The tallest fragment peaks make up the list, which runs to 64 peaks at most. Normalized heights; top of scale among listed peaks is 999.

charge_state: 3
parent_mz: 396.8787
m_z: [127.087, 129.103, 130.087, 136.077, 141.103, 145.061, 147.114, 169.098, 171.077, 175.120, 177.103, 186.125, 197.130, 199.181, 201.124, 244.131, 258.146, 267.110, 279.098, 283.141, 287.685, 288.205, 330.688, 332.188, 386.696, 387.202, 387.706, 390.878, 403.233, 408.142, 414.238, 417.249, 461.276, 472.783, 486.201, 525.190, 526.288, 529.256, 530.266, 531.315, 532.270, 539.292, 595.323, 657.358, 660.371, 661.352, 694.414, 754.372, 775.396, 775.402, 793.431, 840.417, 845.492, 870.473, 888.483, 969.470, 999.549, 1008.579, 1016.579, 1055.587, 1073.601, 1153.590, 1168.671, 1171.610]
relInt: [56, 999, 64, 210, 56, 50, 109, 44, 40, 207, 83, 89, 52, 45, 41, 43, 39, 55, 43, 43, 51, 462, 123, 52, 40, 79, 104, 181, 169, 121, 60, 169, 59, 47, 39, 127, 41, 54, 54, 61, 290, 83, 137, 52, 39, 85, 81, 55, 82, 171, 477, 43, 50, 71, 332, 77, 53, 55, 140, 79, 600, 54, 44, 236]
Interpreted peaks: y_9+ 1073.601; y_2+ 288.205; y_7+ 888.483; y_4+ 532.270; y_1+ 175.120; parent-H2O+++ 390.878; y_3+ 417.249; y_8+ 1016.579; y_5++ 330.688; internal-GK 186.125; y_6+ 775.396; y_9-H2O+ 1055.587; y_7-H2O+ 870.473; b_4+ 414.238; b_7-H2O+ 754.372; b_5+ 529.256; y_8-NH3+ 999.549; b_6+ 657.358; a_2+ 145.061; b_3-H2O+ 283.141; internal-DK 244.131; b_7++ 386.696; y_5+ 660.371
What it could be:
1) DGKLDKDEIR: near certain
Formula: C49H85N15O19 | Error: -0.3 ppm | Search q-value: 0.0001 | From protein: Reticulocalbin-1 (RCN1, Q15293) | Taxon: Homo sapiens

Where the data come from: Species: Homo sapiens. The digest was prepared with trypsin. Mass spectrometer used: Orbitrap Exploris 480. Peaks come from MaxQuant's processed lists, in which most multiply charged fragments are given as 1+.